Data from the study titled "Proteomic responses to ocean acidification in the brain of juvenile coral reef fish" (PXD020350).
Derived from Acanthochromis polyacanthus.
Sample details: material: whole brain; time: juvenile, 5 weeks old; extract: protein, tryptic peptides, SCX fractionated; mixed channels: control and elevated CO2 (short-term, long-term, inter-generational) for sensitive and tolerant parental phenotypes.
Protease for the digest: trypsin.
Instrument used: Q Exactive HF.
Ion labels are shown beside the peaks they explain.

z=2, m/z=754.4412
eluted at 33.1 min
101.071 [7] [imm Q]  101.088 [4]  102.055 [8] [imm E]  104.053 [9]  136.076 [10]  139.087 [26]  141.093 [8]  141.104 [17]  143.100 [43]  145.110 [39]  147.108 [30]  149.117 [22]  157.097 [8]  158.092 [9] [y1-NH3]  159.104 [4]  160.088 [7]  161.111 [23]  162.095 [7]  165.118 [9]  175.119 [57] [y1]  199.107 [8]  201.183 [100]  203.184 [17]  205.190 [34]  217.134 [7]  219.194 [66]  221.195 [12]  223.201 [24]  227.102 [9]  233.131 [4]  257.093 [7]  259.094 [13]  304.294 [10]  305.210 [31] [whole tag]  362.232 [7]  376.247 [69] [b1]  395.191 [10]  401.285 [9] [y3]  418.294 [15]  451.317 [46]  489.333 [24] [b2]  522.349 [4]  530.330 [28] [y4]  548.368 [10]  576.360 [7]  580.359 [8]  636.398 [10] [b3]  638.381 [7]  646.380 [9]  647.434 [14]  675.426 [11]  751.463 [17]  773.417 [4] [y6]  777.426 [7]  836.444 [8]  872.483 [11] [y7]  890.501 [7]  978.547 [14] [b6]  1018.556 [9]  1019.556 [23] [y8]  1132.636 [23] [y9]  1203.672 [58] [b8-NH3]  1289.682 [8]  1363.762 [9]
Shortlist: {"(itraq8)-ALFVQDELLR": "99%"}
Modifications: an iTRAQ 8-plex tag on the N-terminus; Elemental formula: C62[13C]7H114N17[15N]O19; Precursor mass error: -2.3 ppm; Share of listed intensity explained: 33%; Bonds covered: 7 of 9; From protein: D-glutamate cyclase (A0A3Q1FUK9); Species: Acanthochromis polyacanthus; Measured neutral mass: 1506.868 Da; Stretches of unproven order: Q5-D6